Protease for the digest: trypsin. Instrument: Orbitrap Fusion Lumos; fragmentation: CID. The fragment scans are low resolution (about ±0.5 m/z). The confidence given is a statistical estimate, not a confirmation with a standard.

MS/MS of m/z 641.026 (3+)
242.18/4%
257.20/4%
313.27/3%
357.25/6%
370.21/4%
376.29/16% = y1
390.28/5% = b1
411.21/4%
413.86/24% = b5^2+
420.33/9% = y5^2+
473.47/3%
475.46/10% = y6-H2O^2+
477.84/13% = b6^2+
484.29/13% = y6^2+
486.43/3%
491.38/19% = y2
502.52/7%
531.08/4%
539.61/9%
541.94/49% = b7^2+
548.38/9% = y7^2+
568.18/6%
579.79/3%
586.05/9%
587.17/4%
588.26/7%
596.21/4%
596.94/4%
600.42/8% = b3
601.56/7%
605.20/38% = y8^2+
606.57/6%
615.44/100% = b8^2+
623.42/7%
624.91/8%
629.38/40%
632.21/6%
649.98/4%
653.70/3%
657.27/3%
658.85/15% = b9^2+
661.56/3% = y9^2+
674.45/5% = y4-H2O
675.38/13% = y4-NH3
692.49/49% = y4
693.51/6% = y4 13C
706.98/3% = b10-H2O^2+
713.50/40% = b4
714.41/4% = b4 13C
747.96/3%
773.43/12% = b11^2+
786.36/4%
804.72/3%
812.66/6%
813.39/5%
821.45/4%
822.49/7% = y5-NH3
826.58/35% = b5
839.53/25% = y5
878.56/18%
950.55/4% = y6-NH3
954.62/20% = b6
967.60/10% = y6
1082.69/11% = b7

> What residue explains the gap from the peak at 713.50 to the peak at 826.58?
The gap comes to 113.08. The residue that fits is leucine or isoleucine (L/I), residue mass 113.08.

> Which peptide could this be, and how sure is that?
1. [TMT6plex]-C[Carbamidomethyl]PLLLQQFSNDK[TMT6plex] 0.99

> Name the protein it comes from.
Histone-lysine N-methyltransferase SUV39H2 (SUV39H2, Q9H5I1), residues 86 to 97.